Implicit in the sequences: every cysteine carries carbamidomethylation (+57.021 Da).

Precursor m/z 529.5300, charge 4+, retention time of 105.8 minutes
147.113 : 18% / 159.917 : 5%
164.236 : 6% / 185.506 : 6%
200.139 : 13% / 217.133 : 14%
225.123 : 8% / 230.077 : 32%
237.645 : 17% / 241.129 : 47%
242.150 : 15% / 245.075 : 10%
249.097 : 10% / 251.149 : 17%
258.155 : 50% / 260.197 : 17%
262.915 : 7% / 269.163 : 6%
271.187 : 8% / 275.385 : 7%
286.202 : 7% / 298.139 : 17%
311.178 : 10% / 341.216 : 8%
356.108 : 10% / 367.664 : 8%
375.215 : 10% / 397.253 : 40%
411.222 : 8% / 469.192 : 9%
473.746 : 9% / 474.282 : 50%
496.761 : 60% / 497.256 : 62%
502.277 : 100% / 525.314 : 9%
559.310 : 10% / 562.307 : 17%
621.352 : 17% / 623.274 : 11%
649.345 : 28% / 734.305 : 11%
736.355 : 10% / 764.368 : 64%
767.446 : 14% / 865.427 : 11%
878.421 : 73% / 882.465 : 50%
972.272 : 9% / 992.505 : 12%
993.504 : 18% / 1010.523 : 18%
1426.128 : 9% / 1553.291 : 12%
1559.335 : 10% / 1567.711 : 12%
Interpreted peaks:
* 147.11 = y1
* 260.20 = y2
* 397.25 = y3
* 525.31 = y4
* 767.45 = y6
* 882.47 = y7
* 1010.52 = y8
* 562.31 = y9++
* 258.16 = b2
* 502.28 = b4
* 649.35 = b5
* 764.37 = b6
* 878.42 = b7
* 992.51 = y8-H2O
* 993.50 = y8-NH3
* 496.76 = y8-H2O++
* 497.26 = y8-NH3++
* 241.13 = b2-NH3
* 474.28 = a4
* 621.35 = a5
* 230.08 = internal-DN
* 242.15 = internal-LQ
* 245.08 = internal-DE
* 251.15 = internal-HL
* 341.22 = internal-NLL
Top candidate: TRPFFDNLLQDELQHLK at M+1
Assignment confidence: 90%
Alternative assignments: none close
Theoretical neutral mass: 2113.0956 Da | Share of listed intensity explained: 74% | Cleavages seen: 13 of 16 | Protein: Sacsin (SACS, Q9NZJ4) | Protein positions: 3023-3039 | Observed mass: 2114.091 Da (M+1 peak)

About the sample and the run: The sample was sourced from Homo sapiens. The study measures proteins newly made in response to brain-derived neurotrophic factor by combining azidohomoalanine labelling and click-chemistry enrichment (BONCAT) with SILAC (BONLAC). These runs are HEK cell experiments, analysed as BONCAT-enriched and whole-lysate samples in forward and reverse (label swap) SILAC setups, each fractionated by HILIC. Experimental condition: material: cultured cells; fraction: HILIC fraction 10. The protease used was trypsin. Fragmented by HCD.